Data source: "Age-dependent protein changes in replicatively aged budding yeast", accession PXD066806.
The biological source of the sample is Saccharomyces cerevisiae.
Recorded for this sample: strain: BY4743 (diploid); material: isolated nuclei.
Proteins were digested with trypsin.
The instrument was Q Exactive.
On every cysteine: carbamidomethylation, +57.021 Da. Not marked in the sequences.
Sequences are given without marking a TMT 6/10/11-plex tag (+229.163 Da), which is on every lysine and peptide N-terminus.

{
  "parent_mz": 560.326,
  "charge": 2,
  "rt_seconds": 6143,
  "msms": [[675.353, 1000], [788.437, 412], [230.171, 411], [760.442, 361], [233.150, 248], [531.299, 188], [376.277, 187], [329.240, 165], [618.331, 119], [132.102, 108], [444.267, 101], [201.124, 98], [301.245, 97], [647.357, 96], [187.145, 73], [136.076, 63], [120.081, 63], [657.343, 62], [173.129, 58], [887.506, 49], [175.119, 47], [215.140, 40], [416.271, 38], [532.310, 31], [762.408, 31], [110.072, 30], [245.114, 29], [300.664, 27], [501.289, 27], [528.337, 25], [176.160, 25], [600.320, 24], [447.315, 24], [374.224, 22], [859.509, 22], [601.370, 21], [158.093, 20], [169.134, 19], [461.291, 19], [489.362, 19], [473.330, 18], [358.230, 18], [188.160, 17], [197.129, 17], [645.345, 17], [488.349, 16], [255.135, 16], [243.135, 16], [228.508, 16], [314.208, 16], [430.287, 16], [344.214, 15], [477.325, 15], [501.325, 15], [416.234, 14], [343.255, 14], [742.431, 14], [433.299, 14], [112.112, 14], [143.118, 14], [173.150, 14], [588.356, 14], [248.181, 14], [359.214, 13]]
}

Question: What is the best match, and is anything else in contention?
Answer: VSDSGIVTL
Posterior probability: 0.99

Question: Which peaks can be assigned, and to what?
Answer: 132.102 y1 | 173.129 internal VT-CO | 201.124 internal VT | 215.140 y2-H2O | 230.171 tag ion | 233.150 y2 | 301.245 a1 | 314.208 y3-H2O | 329.240 b1 | 416.271 b2 | 531.299 b3 | 600.320 b4-H2O | 618.331 b4 | 647.357 a5 | 657.343 b5-H2O | 675.353 b5 | 760.442 a6 | 788.437 b6 | 859.509 a7 | 887.506 b7

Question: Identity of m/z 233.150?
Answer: The ion at m/z 233.150 is y2, corresponding to the last 2 residues (TL), charge 1+.

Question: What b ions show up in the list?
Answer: b1, b2, b3, b4, b5, b6 and b7.

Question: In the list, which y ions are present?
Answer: y1 and y2.

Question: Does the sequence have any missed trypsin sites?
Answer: Zero.